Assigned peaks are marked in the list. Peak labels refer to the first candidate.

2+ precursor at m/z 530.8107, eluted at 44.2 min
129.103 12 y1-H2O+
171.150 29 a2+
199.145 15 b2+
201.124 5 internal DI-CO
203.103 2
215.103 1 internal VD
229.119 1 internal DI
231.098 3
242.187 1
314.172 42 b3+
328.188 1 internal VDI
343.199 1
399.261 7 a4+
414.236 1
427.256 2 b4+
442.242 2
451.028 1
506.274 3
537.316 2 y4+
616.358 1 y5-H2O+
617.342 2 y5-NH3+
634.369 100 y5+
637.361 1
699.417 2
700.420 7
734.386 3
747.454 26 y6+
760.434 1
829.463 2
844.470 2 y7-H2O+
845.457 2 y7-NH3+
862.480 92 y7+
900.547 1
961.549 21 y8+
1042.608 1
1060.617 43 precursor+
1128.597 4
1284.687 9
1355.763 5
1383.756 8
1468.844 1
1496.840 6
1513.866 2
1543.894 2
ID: VVDIPFRSK (0.99)
Mods: none
Chemical formula: C49H81N13O13
Precursor error: -0.8 ppm
Matched intensity: 85%
Cleavages seen: 5 of 8
Protein match: Exonuclease 3'-5' domain-containing protein 2 (EXD2, Q9NVH0)
Protein's organism: Homo sapiens
Measured neutral mass: 1059.607 Da

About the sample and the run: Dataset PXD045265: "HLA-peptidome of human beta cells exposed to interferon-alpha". Material from Homo sapiens was analysed. Recorded for this sample: strain: ECN90 beta-cell line; material: pancreatic beta cells; treatment: interferon-alpha; fraction: odd HPLC fractions pool. Digestion: none; peptides measured without protease treatment. Tandem mass spectra were obtained on Q Exactive HF.